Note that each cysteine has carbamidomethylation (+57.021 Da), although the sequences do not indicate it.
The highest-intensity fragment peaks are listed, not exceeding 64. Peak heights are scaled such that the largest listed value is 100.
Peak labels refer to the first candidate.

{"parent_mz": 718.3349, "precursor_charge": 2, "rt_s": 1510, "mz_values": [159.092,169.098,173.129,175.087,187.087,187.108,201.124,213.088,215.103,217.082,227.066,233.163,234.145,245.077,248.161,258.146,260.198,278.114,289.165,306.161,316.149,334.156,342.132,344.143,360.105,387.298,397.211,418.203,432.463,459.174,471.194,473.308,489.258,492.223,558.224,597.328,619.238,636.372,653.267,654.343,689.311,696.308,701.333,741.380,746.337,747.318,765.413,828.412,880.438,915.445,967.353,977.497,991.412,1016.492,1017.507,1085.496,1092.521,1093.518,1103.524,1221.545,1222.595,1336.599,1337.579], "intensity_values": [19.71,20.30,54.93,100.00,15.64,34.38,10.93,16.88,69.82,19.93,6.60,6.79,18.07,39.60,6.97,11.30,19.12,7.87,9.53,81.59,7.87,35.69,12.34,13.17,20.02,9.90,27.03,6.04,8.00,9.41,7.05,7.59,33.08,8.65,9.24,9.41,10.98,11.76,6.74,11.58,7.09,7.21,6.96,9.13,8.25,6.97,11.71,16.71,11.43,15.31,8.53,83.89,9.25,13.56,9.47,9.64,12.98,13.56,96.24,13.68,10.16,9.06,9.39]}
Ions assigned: y2 at 260.198 | y4 at 473.308 | y5 at 636.372 | y6 at 765.413 | y7 at 880.438 | y8 at 977.497 | y8(2+) at 489.258 | y9 at 1092.521 | y10 at 1221.545 | y11 at 1336.599 | b2 at 215.103 | b3 at 344.143 | b4 at 459.174 | a2 at 187.108 | a3 at 316.149 | int. EDP at 342.132 | int. DED at 360.105 | int. PDEYN at 619.238 | y9 13C at 1093.518
Call: VDEDPDEYNVLK
Estimated confidence: 99%
Also possible: none close
Modified residues: none; Molecular formula: C62H94N14O25; Calculated mass: 1434.6515 Da; Mass error: +2.6 ppm; Cleavages seen: 9 of 11; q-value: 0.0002; Measured neutral mass: 1434.655 Da; Order not fixed by the main ion series: N9-V10, L11-K12

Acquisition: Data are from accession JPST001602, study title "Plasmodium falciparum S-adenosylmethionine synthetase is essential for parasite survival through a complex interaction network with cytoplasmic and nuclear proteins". Recorded for this sample: organism: Plasmodium falciparum; strain: NF54; extract: streptavidin pull-down of biotinylated proteins; method: nanoLC-MS/MS Orbitrap Exploris 480 DDA positive mode. Protein digestion was performed with trypsin. Fragmentation technique: HCD.